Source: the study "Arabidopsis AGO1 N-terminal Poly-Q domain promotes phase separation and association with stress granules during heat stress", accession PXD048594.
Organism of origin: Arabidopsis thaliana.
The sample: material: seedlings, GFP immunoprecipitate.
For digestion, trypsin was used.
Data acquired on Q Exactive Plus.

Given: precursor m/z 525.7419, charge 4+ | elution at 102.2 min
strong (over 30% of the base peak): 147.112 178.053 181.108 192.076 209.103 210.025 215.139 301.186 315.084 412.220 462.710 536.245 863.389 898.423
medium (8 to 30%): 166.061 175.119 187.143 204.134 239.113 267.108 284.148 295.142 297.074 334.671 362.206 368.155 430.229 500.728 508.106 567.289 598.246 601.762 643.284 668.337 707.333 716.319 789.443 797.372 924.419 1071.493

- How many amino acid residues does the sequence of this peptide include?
  Length: 18 residues.

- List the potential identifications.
  AHEARETEFMTETHEPGK
Estimated probability: 0.99

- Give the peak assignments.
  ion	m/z
y1+	147.112
y2+	204.134
y3+	301.186
y4+	430.229
y5+	567.289
y5++	284.148
y6+	668.337
y6++	334.671
y7+	797.372
y8+	898.423
b2+	209.103
b8+	924.419
b8++	462.710
b9+	1071.493
b9++	536.245
b10++	601.762
y4-H2O+	412.220
b11-H2O++	643.284
a2+	181.108
internal TH	239.113
internal HE	267.108
internal ETH	368.155

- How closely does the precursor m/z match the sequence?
  Since the calculated m/z is 525.7417, the error works out to +0.3 ppm.

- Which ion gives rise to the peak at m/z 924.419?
  The signal at m/z 924.419 is annotated b8+: the first 8 residues (AHEARETE), charge 1+.

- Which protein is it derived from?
  Oleosin 20.3 kDa (OL2, Q42431), residues 169 to 186.

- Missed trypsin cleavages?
  Yes, 1; the enzyme did not cut after R5.